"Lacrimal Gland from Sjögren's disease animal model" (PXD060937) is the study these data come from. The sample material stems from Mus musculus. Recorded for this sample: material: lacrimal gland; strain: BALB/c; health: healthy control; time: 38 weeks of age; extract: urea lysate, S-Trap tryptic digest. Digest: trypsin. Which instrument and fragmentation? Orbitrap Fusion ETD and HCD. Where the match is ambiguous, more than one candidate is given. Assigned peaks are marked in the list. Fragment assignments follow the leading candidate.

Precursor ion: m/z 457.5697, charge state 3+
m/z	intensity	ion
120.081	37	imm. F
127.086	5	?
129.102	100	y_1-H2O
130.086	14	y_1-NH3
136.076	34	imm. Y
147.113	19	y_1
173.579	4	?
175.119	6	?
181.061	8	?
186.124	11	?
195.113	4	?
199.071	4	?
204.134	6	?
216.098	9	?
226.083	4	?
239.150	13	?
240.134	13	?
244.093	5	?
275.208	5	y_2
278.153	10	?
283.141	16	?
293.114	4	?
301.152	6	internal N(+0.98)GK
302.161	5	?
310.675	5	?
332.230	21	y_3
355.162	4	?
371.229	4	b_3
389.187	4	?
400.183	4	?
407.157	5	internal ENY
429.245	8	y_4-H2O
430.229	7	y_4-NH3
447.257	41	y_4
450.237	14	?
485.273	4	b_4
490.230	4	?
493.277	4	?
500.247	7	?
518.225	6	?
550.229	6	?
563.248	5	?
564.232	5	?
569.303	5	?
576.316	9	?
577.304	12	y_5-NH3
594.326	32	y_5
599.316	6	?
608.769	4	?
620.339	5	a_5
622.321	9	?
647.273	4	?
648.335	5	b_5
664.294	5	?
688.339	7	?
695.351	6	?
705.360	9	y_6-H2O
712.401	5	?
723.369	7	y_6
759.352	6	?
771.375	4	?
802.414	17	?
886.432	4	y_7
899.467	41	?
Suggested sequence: IKENYEFN(+0.98)GKK
Confidence in the match: 98%
Elemental formula: C62H95N15O20
Monoisotopic mass: 1369.6878 Da
Precursor error: -0.4 ppm
Bond coverage: 8 of 10
Taxon: Mus musculus